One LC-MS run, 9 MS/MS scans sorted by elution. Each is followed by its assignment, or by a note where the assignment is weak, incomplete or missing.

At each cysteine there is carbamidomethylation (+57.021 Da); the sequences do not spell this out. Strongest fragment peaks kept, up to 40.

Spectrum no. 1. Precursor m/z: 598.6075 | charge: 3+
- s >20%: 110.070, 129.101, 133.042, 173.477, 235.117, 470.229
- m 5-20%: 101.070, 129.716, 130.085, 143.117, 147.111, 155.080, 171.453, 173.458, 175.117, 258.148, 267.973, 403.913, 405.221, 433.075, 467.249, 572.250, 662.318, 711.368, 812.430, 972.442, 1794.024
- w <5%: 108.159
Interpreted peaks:
101.070 Imm-Q
110.070 Imm-H
129.101 y1-H2O
130.085 y1-NH3
133.042 Imm-C(cam)
147.111 y1
235.117 b2
405.221 b4
470.229 y4
662.318 b6
711.368 y6
972.442 y8
Top candidate: HPGIEQCCTLQGHEK (confidence 99%)
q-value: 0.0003

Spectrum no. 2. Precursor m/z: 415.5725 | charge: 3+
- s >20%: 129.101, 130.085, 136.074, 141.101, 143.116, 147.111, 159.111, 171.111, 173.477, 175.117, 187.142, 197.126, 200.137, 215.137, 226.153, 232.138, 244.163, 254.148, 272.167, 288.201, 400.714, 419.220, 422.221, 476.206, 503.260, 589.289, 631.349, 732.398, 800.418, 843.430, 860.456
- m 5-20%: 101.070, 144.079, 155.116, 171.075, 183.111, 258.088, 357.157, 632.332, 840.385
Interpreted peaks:
101.070 Imm-Q
129.101 y1-H2O
130.085 y1-NH3
143.116 a2
147.111 y1
171.111 b2
244.163 a3
254.148 b3-H2O
357.157 PCV internal
422.221 y7-NH3²⁺
503.260 y4
631.349 y5
732.398 y6
843.430 y7-NH3
860.456 y7
Top candidate: LGTIQTKPCVK (confidence 99%)
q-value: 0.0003

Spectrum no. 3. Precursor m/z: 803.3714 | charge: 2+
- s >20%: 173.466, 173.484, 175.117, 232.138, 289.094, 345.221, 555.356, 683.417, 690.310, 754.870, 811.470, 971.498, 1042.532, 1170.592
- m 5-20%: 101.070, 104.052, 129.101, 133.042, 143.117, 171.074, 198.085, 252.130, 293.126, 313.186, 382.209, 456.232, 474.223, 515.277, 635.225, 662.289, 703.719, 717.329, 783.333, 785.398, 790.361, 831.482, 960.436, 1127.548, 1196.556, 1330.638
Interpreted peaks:
101.070 Imm-Q
104.052 Imm-M
133.042 Imm-C(cam)
175.117 y1
232.138 y2
289.094 CQ internal
345.221 y3
555.356 y5
635.225 b6
683.417 y6
811.470 y7
971.498 y8
1042.532 y9
1170.592 y10
Top candidate: GSMCQACQQPILGR (confidence 99%)
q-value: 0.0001

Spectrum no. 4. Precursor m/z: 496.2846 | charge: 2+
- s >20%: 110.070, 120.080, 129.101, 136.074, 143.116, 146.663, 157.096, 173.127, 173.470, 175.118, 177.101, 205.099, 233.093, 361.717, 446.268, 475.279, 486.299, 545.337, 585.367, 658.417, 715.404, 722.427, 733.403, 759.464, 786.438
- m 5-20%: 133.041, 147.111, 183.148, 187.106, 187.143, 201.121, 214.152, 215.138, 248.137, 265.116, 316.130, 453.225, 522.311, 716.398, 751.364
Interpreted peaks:
175.118 y1
205.099 a2
233.093 b2
316.130 b3-H2O
446.268 y4
545.337 y5
658.417 y6
759.464 y7
Top candidate: TMTLVTAVR (confidence 99%)
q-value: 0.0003

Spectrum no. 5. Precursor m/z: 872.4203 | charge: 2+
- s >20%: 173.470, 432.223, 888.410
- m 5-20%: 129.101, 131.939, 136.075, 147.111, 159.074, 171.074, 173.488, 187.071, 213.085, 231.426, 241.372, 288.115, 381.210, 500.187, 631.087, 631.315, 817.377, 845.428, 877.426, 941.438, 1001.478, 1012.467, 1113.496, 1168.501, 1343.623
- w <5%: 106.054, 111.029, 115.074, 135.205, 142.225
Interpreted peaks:
129.101 y1-H2O
147.111 y1
159.074 a2
187.071 b2
432.223 y4
631.315 y6
817.377 y8
888.410 y9
1113.496 b12
1343.623 y14
Top candidate: EGITGGNNLADAAQPGMK (confidence 90%)
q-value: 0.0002

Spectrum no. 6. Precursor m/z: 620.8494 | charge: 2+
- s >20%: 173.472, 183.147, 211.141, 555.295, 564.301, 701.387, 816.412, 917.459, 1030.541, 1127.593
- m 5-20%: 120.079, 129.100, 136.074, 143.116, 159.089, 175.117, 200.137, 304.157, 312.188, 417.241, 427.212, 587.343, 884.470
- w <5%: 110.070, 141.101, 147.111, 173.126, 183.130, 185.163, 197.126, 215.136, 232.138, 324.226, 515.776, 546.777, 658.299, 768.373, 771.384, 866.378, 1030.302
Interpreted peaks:
175.117 y1
183.147 a2
197.126 LT-H2O internal
211.141 b2
215.136 LT internal
304.157 y2
312.188 PLT internal
324.226 b3
417.241 y3
427.212 PLTD internal
515.776 y9²⁺
555.295 y10-H2O²⁺
564.301 y10²⁺
587.343 y5
701.387 y6
816.412 y7
917.459 y8
1030.541 y9
1127.593 y10
Top candidate: IPLTDNGLIER (confidence 99%)
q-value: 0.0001

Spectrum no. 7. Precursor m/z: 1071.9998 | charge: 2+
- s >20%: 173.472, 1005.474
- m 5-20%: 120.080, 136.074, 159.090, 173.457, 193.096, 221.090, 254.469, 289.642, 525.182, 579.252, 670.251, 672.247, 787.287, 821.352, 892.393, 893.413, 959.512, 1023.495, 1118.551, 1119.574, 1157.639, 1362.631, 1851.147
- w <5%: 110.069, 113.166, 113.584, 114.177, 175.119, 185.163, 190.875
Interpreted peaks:
120.080 Imm-F
136.074 Imm-Y
193.096 a2
221.090 b2
579.252 y5
821.352 y7
892.393 y8
1005.474 y9
1118.551 y10
Top candidate: GYFDADLNEILANQTDDTK (confidence 90%)
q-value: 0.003

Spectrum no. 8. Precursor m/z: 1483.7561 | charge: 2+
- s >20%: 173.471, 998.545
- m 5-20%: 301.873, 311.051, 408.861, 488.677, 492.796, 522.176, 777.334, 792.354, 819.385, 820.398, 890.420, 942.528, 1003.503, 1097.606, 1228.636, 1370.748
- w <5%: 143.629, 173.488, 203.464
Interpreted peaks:
819.385 b8
890.420 b9
998.545 y9
1003.503 b10
1097.606 y10
Top candidate: AILGGEYDALPEQAFYMVGPIEEVVQK (confidence 60%)

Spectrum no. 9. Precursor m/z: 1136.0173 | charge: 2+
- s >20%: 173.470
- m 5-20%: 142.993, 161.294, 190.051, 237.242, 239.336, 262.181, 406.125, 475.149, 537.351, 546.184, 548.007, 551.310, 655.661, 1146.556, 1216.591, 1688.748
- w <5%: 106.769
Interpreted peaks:
190.051 b1
406.125 b3
475.149 b4-H2O
546.184 b5-H2O
551.310 y5
1216.591 y12
Top candidate: [+42.0106]-M[+15.9949]ESSAYGASLAGGAFDFGSFIK (confidence 60%)

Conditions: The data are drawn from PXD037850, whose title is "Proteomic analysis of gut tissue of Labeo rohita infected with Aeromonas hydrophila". The sample was obtained from Labeo rohita. The sample: material: intestine tissue; treatment: vehicle (PBS injection); time: 48 hours post infection. Enzyme used for proteolysis: trypsin. Instrument: Orbitrap Fusion, HCD.